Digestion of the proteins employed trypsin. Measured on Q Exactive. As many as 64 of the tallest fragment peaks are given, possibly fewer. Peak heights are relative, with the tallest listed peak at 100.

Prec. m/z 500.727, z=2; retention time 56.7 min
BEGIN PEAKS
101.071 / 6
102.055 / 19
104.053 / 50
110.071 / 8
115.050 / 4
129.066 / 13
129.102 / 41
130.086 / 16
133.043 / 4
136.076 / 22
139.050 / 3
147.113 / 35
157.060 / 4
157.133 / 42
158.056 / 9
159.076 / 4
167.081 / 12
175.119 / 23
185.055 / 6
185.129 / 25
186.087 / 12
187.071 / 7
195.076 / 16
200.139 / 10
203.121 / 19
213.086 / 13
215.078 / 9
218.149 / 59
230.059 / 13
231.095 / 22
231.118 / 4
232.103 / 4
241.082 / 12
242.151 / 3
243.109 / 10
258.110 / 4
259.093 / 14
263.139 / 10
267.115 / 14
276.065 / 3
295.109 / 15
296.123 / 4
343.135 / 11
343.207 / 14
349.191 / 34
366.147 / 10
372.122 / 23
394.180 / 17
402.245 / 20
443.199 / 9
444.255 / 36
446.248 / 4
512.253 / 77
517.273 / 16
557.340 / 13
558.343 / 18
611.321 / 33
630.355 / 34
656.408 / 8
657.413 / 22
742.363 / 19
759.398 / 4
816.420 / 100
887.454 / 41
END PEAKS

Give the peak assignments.
ion	m/z
y1 +K	147.113
y2 +A	218.149
y3 +M	349.191
y4 +Y	512.253
y5 +V	611.321
y6 +M	742.363
b2 +EE	259.093
y1-H2O	129.102
y1-NH3	130.086
y2-H2O	200.139
b2-H2O	241.082
b3-H2O	372.122
a1	102.055
a2	231.095
internal YMA	366.147
internal MVY	394.180
imm M	104.053
imm Y	136.076

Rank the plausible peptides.
EEMVYMAK
Certainty: high

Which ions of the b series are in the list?
b2.

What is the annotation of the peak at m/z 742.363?
It is y6 at m/z 742.363: the last 6 residues (MVYMAK), charge 1+.

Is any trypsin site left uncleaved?
It has none.

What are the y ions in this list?
y1, y2, y3, y4, y5 and y6.